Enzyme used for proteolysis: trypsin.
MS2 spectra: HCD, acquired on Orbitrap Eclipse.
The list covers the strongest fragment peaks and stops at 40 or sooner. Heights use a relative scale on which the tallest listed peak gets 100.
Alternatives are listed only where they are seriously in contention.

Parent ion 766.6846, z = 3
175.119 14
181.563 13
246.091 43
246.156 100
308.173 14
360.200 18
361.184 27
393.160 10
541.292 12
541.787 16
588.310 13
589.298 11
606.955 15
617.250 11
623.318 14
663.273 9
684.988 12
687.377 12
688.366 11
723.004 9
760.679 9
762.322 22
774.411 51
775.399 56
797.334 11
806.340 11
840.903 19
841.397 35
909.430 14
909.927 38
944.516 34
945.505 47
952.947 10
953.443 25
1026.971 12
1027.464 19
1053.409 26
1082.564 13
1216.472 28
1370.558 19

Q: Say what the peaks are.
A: 175.119 -> y_1; 246.091 -> b_2; 246.156 -> y_2; 360.200 -> y_3; 393.160 -> b_3; 541.787 -> y_9^2; 588.310 -> y_5; 617.250 -> b_5; 623.318 -> y_10^2; 684.988 -> y_17^3; 687.377 -> y_6; 723.004 -> y_18^3; 760.679 -> prec-H2O^3; 774.411 -> y_7; 797.334 -> b_13-H2O^2; 806.340 -> b_13^2; 841.397 -> y_14^2; 909.927 -> y_15^2; 945.505 -> y_8; 953.443 -> y_16^2; 1026.971 -> y_17^2; 1027.464 -> y_17^2 13C; 1053.409 -> b_9; 1082.564 -> y_9; 1216.472 -> b_10

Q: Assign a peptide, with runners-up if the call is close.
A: MNFSHGSYEYHK(+43.01)SVIDNAR, probability 90%